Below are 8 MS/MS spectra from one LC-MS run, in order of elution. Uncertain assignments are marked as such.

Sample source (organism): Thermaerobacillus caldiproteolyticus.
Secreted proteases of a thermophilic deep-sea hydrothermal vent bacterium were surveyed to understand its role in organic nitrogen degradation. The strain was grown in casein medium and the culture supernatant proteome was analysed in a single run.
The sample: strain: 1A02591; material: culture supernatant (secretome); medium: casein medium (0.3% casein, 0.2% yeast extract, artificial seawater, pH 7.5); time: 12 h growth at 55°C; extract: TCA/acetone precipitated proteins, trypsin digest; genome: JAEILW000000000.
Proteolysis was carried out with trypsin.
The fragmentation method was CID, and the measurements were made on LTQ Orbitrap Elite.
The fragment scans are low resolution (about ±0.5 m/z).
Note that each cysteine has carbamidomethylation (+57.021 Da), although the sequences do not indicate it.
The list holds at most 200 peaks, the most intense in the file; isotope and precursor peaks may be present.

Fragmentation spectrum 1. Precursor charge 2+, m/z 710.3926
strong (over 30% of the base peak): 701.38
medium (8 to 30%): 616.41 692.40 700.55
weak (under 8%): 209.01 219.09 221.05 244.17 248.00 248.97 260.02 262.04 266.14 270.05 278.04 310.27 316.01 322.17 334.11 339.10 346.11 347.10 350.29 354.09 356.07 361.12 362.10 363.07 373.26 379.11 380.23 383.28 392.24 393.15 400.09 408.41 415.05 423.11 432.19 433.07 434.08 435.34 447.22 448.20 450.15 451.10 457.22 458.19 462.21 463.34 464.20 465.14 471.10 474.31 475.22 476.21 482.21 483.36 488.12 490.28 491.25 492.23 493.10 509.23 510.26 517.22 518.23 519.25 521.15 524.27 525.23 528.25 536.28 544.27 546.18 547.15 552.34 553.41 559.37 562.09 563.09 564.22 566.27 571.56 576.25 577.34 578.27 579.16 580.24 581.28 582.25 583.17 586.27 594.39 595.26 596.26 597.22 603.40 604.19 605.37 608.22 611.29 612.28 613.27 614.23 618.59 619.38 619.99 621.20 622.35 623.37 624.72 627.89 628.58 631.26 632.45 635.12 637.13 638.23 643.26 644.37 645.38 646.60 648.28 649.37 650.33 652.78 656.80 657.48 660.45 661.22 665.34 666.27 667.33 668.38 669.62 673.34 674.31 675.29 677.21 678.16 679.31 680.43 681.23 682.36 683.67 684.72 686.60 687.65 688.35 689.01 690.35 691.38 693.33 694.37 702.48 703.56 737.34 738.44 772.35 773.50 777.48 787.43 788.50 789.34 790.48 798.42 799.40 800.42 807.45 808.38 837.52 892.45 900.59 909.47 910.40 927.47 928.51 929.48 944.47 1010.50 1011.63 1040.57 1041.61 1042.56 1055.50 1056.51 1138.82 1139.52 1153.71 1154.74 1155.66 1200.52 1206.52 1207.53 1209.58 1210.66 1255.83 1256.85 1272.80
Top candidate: QHIIESVHQSLK isolated at M+1, 99%
Marked peaks: b2-NH3 248.97; b3-NH3 362.10; y5-NH3 595.26; y5-NH3 13C 596.26; b5-NH3 604.19; b5-NH3 13C 605.37; y5 612.28; y5 13C 613.27; b6-NH3 691.38; precursor-H2O(2+) 700.55; y7 798.42; y7 13C 799.40; y9 1040.57; y9 13C 1041.61; y10 1153.71; y10 13C 1154.74

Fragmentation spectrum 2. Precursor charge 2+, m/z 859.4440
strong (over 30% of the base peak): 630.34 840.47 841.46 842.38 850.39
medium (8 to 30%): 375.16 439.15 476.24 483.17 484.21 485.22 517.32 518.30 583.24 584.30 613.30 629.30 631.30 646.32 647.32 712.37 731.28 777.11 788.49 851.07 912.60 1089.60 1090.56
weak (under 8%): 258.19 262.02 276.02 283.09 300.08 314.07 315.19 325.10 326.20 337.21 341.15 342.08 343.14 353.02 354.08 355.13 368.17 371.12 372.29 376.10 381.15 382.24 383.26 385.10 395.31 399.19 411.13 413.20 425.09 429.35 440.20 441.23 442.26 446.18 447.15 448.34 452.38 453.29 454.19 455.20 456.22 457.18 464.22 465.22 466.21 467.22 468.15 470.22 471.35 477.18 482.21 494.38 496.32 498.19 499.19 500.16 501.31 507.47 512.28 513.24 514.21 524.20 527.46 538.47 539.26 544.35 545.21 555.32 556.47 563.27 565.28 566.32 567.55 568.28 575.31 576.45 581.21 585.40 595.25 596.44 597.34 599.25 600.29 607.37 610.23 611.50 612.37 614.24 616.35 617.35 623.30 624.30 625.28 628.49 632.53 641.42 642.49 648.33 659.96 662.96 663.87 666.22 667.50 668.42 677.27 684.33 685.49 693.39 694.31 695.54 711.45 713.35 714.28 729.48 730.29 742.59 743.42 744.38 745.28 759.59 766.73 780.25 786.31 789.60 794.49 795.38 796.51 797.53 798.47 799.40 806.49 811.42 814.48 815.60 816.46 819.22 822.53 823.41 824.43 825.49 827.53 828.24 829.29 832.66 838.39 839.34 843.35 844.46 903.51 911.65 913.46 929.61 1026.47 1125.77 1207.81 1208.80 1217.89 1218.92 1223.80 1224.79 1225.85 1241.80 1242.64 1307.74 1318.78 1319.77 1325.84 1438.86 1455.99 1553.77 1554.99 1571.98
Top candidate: QGNVTKGEDNVVTIDK isolated at M+1, 99%
Marked peaks: b3-NH3 283.09; b3 300.08; y3 375.16; y3 13C 376.10; b4-H2O 381.15; b4-NH3 382.24; b4 399.19; y4 476.24; y4 13C 477.18; b5-H2O 482.21; b5-NH3 483.17; b5 500.16; b5 13C 501.31; y5 575.31; y5 13C 576.45; b6 628.49; y7 788.49; y7 13C 789.60; b8 814.48; y8 903.51; b9-NH3 912.60; b9-NH3 13C 913.46; y10 1089.60; y10 13C 1090.56; y12 1318.78; y12 13C 1319.77; b15-NH3 1553.77

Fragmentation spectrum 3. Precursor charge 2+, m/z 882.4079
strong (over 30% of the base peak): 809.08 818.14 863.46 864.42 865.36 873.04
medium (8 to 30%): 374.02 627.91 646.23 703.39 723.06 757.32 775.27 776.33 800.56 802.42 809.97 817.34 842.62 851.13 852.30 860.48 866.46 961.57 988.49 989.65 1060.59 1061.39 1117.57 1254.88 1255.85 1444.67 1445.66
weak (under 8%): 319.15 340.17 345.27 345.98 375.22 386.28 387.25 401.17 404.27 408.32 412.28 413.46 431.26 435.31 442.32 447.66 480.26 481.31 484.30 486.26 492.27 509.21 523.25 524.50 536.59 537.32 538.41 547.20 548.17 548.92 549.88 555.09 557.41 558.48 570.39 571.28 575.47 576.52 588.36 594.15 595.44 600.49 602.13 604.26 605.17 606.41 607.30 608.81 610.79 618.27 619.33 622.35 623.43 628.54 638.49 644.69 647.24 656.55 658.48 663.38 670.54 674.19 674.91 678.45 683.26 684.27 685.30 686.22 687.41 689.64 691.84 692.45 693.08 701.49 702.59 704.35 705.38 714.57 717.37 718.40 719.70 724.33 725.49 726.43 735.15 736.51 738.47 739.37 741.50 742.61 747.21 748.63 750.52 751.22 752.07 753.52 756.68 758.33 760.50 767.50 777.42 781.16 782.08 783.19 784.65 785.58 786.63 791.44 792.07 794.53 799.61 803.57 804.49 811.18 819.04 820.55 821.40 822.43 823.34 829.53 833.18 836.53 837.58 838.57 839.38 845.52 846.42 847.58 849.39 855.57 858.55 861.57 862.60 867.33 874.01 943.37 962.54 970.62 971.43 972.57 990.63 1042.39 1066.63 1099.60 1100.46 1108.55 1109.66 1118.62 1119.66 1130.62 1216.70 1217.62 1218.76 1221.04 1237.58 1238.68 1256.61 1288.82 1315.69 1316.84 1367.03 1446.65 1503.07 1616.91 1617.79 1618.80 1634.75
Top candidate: YSEEHEWVRVEGDK isolated at M+1, 99%
Marked peaks: y3 319.15; b4 509.21; y5 547.20; a5 618.27; y10(2+) 627.91; b5 646.23; b5 13C 647.24; y6 703.39; y6 13C 704.35; b11(2+) 723.06; b6-H2O 757.32; b6-H2O 13C 758.33; b6 775.27; b6 13C 776.33; y13(2+) 800.56; y7 802.42; y7 13C 803.57; b13(2+) 809.08; precursor-H2O(2+) 873.04; b7-H2O 943.37; y8 988.49; y8 13C 989.65; b8-H2O 1042.39; b8 1060.59; y9-H2O 1099.60; y9 1117.57; y9 13C 1118.62; y10-NH3 1237.58; y10-NH3 13C 1238.68; b10 1315.69; b11 1444.67; b11 13C 1445.66

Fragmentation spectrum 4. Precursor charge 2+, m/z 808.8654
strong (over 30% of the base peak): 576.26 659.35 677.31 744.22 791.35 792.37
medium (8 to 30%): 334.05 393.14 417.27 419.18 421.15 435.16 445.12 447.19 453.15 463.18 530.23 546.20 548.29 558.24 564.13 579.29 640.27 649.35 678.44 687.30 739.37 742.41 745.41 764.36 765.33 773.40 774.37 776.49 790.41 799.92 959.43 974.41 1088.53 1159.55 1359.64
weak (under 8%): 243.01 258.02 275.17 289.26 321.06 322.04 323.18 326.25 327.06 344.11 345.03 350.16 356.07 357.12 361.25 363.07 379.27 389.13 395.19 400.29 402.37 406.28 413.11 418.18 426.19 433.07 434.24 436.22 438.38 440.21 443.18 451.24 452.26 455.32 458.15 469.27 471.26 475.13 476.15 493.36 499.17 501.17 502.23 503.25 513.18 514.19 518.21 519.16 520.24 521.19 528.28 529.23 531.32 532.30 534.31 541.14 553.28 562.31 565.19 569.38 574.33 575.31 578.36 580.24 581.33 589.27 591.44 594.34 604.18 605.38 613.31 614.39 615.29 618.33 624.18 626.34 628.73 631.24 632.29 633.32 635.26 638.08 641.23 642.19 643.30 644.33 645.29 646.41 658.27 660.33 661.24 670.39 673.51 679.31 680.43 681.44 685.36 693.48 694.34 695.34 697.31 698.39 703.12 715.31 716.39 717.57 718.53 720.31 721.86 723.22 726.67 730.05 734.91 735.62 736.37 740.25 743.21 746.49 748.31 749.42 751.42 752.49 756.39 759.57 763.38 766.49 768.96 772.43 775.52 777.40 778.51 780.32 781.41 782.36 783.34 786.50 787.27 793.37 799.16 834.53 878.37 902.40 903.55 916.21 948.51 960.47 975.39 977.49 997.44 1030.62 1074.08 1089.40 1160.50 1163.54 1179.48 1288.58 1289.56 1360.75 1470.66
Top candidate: WAAEAEGYVSN(+0.98)GAYK, 80%; anything else, 20%
Marked peaks: y4-NH3 421.15; y4 438.38; b4-H2O 440.21; b4 458.15; b5 529.23; y5 553.28; y6 or b6-H2O 640.27; b6 658.27; a7 687.30; b7-H2O 697.31; b7 715.31; y7 739.37; y7 13C 740.25; precursor-H2O(2+) 799.92; b8 878.37; y8 902.40; y8 13C 903.55; y9 959.43; y9 13C 960.47; b9 977.49; y10 1088.53; y10 13C 1089.40; y11 1159.55; y11 13C 1160.50; b11 1179.48; y12 1288.58; y13 1359.64; y13 13C 1360.75; b14 1470.66

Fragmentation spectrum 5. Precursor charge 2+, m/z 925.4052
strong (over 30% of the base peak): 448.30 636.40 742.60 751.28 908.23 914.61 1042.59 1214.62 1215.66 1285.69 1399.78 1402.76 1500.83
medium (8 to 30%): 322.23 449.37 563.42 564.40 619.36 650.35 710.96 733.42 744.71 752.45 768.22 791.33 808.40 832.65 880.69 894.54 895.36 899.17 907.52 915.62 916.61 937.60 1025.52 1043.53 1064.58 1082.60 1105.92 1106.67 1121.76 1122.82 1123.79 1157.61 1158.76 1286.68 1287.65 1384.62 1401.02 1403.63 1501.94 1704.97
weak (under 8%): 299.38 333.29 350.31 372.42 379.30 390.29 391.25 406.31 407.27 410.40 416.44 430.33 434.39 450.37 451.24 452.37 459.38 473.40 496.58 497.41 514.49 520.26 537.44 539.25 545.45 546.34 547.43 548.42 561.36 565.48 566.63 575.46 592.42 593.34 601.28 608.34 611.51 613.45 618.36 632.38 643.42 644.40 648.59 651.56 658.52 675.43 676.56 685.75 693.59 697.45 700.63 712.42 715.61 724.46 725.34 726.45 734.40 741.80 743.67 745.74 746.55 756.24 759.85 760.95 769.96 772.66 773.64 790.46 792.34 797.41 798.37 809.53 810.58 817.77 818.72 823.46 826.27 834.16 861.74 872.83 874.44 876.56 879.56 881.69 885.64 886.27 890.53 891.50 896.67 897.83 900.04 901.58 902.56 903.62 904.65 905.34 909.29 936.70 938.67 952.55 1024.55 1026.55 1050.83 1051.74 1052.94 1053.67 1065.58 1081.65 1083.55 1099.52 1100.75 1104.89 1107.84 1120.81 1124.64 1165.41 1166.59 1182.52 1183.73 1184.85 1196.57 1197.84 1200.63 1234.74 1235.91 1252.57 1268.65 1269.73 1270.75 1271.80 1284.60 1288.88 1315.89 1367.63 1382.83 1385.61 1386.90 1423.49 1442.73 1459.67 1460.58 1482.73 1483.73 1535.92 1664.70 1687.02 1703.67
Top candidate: WYTNAGDQYTSN(+0.98)GPFK, 99%
Marked peaks: a2 322.23; b2 350.31; y3 391.25; y4 448.30; y4 13C 449.37; b3 451.24; a4 537.44; b4-H2O 547.43; y5 563.42; y5 13C 564.40; b5-H2O 618.36; b5-NH3 619.36; b5 636.40; y6 650.35; b6-H2O 675.43; y7-H2O 733.42; y7 or y14(2+) 751.28; b7-H2O 790.46; b7-NH3 791.33; b7-NH3 13C 792.34; b7 808.40; y15(2+) 832.65; y8 914.61; y8 13C 915.62; y9-H2O 1024.55; y9-NH3 1025.52; y9-NH3 13C 1026.55; y9 1042.59; y9 13C 1043.53; b9-NH3 1082.60; b9-NH3 13C 1083.55; b9 1099.52; y10 1157.61; y10 13C 1158.76; b10 1200.63; y11 1214.62; y11 13C 1215.66; y12 1285.69; y12 13C 1286.68; b12-H2O 1384.62; y13 1399.78; b12 1402.76; b12 13C 1403.63; b13 1459.67; b13 13C 1460.58; y14-H2O 1482.73; y14 1500.83; y14 13C 1501.94

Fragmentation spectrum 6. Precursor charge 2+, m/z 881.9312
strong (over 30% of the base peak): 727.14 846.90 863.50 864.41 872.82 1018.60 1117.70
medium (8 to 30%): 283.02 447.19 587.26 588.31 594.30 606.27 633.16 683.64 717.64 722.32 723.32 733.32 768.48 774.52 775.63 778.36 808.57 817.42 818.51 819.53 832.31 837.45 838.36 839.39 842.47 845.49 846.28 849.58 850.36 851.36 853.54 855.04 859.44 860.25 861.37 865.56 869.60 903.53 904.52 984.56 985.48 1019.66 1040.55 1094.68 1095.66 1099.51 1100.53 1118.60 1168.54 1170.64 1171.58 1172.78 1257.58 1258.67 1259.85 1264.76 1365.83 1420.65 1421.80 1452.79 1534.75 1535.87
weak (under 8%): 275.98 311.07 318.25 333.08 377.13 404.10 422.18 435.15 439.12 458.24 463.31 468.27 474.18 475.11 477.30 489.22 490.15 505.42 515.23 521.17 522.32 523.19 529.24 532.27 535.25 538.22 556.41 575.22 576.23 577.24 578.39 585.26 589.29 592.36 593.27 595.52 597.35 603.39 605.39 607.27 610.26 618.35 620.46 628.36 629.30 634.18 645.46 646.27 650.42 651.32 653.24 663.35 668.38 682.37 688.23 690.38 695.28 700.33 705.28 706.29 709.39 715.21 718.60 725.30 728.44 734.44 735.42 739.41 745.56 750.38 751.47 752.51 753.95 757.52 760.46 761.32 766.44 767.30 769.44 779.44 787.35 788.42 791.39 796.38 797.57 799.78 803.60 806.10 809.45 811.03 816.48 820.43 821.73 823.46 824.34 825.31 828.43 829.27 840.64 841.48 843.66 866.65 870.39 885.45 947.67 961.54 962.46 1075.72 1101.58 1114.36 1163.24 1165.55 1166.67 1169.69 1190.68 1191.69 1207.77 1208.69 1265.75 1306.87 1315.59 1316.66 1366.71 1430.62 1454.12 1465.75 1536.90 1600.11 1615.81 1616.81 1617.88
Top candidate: VKNYSADVYQFNWK isolated at M+1, 98%
Marked peaks: y3 447.19; a4 477.30; b4 505.42; b5 592.36; y4 594.30; b6-H2O 645.46; b6-NH3 646.27; b6 663.35; y5 722.32; y5 13C 723.32; b7-H2O 760.46; b7 778.36; b7 13C 779.44; b13(2+) 808.57; b8-H2O 859.44; precursor-H2O(2+) 872.82; y6 885.45; y7 984.56; y7 13C 985.48; b9 1040.55; y8 1099.51; b10 1168.54; b10 13C 1169.69; y9 1170.64; y9 13C 1171.58; y10 1257.58; y10 13C 1258.67; b11 1315.59; b11 13C 1316.66; y11 1420.65; y11 13C 1421.80; y12 1534.75; y12 13C 1535.87; b13 1615.81

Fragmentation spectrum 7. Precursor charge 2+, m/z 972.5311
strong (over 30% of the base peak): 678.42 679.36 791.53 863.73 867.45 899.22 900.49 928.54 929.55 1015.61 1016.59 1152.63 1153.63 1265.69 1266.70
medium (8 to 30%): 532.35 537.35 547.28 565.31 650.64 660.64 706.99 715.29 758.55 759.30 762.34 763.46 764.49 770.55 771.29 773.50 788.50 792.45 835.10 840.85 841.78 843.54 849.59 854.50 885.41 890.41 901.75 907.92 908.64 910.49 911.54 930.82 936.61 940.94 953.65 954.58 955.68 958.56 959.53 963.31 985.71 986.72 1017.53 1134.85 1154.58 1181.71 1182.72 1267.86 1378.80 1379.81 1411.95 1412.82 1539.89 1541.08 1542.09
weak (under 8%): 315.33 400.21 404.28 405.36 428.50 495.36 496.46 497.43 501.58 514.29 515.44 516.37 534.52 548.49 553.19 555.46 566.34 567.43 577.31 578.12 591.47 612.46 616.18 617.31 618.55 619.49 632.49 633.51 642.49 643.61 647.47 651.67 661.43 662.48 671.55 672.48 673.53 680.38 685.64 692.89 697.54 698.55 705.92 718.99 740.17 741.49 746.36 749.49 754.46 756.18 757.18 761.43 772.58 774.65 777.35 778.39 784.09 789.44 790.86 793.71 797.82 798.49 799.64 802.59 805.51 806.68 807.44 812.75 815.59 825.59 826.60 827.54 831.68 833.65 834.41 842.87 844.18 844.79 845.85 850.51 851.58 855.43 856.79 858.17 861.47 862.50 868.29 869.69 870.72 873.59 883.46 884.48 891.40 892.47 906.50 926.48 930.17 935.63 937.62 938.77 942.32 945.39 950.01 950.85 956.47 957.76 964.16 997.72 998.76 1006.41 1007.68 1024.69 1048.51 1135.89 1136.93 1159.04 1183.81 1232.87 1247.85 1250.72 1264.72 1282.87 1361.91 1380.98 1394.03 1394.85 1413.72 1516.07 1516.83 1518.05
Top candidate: SGLGLHLIHGPVTEQWAK isolated at M+1, 99%
Marked peaks: y3 404.28; y4-H2O 514.29; y4 532.35; a6 537.35; b6-H2O 547.28; b6 565.31; b6 13C 566.34; b7 678.42; y13(2+) 758.55; y6 762.34; b15(2+) 770.55; b8-H2O 773.50; b8-H2O 13C 774.65; b8 791.53; b8 13C 792.45; y15(2+) or y7-H2O 843.54; y7 861.47; b16(2+) 863.73; b17(2+) 899.22; y16(2+) 900.49; b9-H2O 910.49; b9 928.54; b9 13C 929.55; y8 958.56; y8 13C 959.53; precursor-H2O(2+) 963.31; b10 985.71; b10 13C 986.72; y9 1015.61; y9 13C 1016.59; y10 1152.63; y10 13C 1153.63; b12 1181.71; b12 13C 1182.72; b13-H2O 1264.72; y11 1265.69; y11 13C 1266.70; y12 1378.80; y12 13C 1379.81; b15 1539.89; b15 13C 1541.08

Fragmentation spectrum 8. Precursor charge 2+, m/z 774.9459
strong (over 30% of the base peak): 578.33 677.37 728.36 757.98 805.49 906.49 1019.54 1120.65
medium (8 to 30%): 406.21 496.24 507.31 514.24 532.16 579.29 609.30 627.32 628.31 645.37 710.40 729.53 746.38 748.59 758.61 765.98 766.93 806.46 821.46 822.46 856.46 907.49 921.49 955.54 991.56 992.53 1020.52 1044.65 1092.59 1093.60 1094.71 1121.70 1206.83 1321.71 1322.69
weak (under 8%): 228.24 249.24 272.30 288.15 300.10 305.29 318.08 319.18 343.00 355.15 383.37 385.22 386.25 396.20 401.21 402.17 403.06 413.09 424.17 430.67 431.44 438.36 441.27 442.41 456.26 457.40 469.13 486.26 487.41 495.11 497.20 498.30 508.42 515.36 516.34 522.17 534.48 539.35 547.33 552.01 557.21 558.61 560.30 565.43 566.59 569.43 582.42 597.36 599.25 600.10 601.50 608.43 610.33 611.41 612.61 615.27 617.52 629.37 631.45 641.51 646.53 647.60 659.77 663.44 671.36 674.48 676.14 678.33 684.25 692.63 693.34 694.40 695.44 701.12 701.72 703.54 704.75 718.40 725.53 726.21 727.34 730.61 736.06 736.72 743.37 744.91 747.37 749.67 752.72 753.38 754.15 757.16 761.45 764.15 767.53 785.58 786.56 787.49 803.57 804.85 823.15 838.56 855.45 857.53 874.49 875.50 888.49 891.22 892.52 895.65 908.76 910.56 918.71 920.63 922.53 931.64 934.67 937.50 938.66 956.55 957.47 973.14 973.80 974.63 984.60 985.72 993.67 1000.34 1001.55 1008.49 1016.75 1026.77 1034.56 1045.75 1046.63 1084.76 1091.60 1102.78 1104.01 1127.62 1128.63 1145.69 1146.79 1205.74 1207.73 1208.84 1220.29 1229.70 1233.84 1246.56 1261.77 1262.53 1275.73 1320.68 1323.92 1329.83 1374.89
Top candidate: VKDITAVQ(+0.98)EYLLR, 45%; VKDITAVQEYLLR isolated at M+1, 40%; anything else, 15%
Either deamidation, or the instrument picked a heavier isotope.
Marked peaks under the best match: y2 288.15; y3 401.21; b4-H2O 438.36; b4 456.26; b5-H2O 539.35; y5 693.34; y5 13C 694.40; b7-NH3 710.40; precursor-H2O(2+) 765.98; y6-NH3 805.49; y6-NH3 13C 806.46; y6 822.46; b8-H2O 838.56; b8 856.46; b8 13C 857.53; y7 921.49; y7 13C 922.53; y8 992.53; y8 13C 993.67; y9 1093.60; y9 13C 1094.71; y10 1206.83; y10 13C 1207.73; b11 1261.77; y11 1321.71; y11 13C 1322.69; b12 1374.89